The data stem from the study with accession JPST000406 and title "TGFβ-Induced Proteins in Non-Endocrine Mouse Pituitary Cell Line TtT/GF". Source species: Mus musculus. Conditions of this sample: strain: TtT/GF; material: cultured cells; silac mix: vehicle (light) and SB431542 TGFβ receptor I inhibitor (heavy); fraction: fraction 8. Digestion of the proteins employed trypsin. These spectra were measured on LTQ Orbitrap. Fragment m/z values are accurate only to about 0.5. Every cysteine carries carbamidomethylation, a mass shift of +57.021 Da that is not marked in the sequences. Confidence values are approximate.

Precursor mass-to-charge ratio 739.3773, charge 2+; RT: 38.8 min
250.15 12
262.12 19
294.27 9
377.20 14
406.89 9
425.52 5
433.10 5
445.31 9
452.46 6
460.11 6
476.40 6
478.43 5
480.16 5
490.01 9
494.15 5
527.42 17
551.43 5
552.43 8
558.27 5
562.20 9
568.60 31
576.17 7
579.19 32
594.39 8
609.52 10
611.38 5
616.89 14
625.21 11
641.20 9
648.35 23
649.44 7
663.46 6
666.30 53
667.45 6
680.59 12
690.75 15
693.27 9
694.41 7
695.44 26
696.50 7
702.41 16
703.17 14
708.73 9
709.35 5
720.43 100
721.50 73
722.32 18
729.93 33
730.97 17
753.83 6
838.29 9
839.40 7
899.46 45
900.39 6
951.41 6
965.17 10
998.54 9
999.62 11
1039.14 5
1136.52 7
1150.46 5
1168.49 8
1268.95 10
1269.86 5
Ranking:
* DLNHVCVISETGK[Label:13C(6)] (prob. 99%)
Molecular formula: C55[13C]6H102N18O22S; Calculated monoisotopic mass: 1476.7338 Da; Precursor error: +4.2 ppm; Share of listed intensity explained: 25%; Bond coverage: 5 of 12; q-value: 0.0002; Protein: Hypoxanthine-guanine phosphoribosyltransferase (Hprt1, P00493); Residues: 201-213; Organism: Mus musculus
Ion assignments:
250.15 12 ?
262.12 19 ?
294.27 9 y3-17
377.20 14 ?
406.89 9 ?
425.52 5 ?
433.10 5 ?
445.31 9 ?
452.46 6 a4
460.11 6 ?
476.40 6 ?
478.43 5 ?
480.16 5 b4
490.01 9 ?
494.15 5 ?
527.42 17 y5
551.43 5 a5
552.43 8 ?
558.27 5 ?
562.20 9 b5-17
568.60 31 y10(2+)
576.17 7 ?
579.19 32 b5
594.39 8 ?
609.52 10 ?
611.38 5 ?
616.89 14 ?
625.21 11 ?
641.20 9 ?
648.35 23 ?
649.44 7 ?
663.46 6 ?
666.30 53 ?
667.45 6 ?
680.59 12 ?
690.75 15 ?
693.27 9 ?
694.41 7 ?
695.44 26 ?
696.50 7 ?
702.41 16 ?
703.17 14 ?
708.73 9 ?
709.35 5 ?
720.43 100 ?
721.50 73 ?
722.32 18 ?
729.93 33 precursor-18(2+)
730.97 17 ?
753.83 6 ?
838.29 9 b7
839.40 7 ?
899.46 45 y8
900.39 6 y8 isotope
951.41 6 b8
965.17 10 ?
998.54 9 y9
999.62 11 ?
1039.14 5 ?
1136.52 7 ?
1150.46 5 b10-17
1168.49 8 ?
1268.95 10 ?
1269.86 5 ?